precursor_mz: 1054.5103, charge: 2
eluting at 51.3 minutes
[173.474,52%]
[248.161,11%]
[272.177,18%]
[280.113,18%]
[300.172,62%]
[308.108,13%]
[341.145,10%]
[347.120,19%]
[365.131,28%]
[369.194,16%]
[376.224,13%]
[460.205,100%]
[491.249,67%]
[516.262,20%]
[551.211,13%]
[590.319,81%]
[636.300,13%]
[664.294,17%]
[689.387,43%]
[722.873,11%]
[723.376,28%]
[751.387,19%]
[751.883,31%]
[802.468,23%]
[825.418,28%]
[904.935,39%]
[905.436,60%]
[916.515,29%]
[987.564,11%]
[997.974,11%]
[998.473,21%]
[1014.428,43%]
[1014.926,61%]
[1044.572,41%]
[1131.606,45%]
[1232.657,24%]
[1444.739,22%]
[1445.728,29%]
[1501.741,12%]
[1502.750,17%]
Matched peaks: 248.161: y2; 376.224: y3; 491.249: y4; 590.319: y5; 689.387: y6; 802.468: y7; 916.515: y8; 1044.572: y10; 1131.606: y11; 1232.657: y12; 1444.739: y14; 722.873: y14^2; 751.387: y15^2; 904.935: y17^2; 997.974: y18^2; 300.172: b2; 460.205: b3; 664.294: b5; 272.177: a2; 636.300: a5; 280.113: int C[Carbamidomethyl]F-CO; 308.108: int C[Carbamidomethyl]F; 347.120: int WC[Carbamidomethyl]; 365.131: int C[Carbamidomethyl]FG; 551.211: int WC[Carbamidomethyl]FG; 751.883: y15^2+i; 905.436: y17^2+i; 998.473: y18^2+i
Best candidate: IWC[Carbamidomethyl]FGPDTSGANLVVDQTK, 0.99
Formula: C93H142N24O30S; Calculated monoisotopic mass: 2107.0044 Da; Share of listed intensity explained: 73%; Cleavages seen: 15 of 18; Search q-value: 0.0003; Protein's organism: Schizosaccharomyces japonicus; Observed mass: 2107.006 Da

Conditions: The origin of the sample is Schizosaccharomyces japonicus. The study asks which proteins stably or transiently associate with the nuclear poly(A)-binding protein Pab2 in fission yeast Schizosaccharomyces japonicus, as part of work on Pab2's role in centromeric heterochromatin. Biotinylated proteins from a strain expressing Pab2-TurboID were compared with those from the untagged parental strain. Enzymatic digestion was performed using trypsin. Spectra from Orbitrap Fusion, fragmentation method HCD.